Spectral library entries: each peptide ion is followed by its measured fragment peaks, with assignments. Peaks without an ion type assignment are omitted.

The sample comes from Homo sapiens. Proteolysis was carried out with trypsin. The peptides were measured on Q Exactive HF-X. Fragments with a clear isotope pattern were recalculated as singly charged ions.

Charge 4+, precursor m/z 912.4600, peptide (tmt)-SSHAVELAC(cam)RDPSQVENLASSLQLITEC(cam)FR
101.0712 11 Q immonium
102.0552 10 E immonium
110.0716 70 H immonium
120.0811 22 F immonium
133.0434 13 C(cam) immonium
175.1196 34 y1
230.1710 100 tag ion
482.2195 10 y3
541.2955 14 b3
593.2521 17 y4-H2O
612.3320 20 b4
711.4011 11 b5
712.3110 19 y5
825.3951 21 y6
840.4441 23 b6
938.4785 14 y7
953.5290 8 b7
1066.5381 16 y8
1353.6866 10 y11
1455.7273 23 b11
1639.8114 9 b13
1749.8601 13 b14-H2O
1767.8702 45 b14
1866.9388 17 b15
1995.9843 28 b16
2110.0247 41 b17
2223.1113 17 b18
Match confidence: 99%